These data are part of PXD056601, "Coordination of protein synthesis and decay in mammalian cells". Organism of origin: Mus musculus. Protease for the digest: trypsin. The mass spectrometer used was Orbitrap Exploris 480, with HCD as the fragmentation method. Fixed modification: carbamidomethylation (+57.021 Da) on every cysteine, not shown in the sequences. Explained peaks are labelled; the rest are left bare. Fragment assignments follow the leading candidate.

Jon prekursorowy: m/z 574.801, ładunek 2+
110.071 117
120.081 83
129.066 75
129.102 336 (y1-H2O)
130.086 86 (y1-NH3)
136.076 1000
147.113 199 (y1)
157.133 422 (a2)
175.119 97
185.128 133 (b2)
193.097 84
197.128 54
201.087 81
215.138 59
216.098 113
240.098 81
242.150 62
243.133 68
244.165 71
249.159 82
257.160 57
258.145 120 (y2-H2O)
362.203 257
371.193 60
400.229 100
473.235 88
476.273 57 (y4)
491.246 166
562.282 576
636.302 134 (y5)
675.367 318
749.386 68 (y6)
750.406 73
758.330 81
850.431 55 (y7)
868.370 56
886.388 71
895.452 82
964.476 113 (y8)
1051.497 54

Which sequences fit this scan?
AINTICSLEK [99%]
Likely co-fragmented peptide: AGLEQGSDAGYLAESQK, charge 3, m/z 575.27; its peaks: b2 = 129.066, b3 = 242.150, y3 = 362.203, b4 = 371.193, y4 = 491.246, y5 = 562.282, y6 = 675.367, b8 = 758.330, b10 = 886.388, y8 = 895.452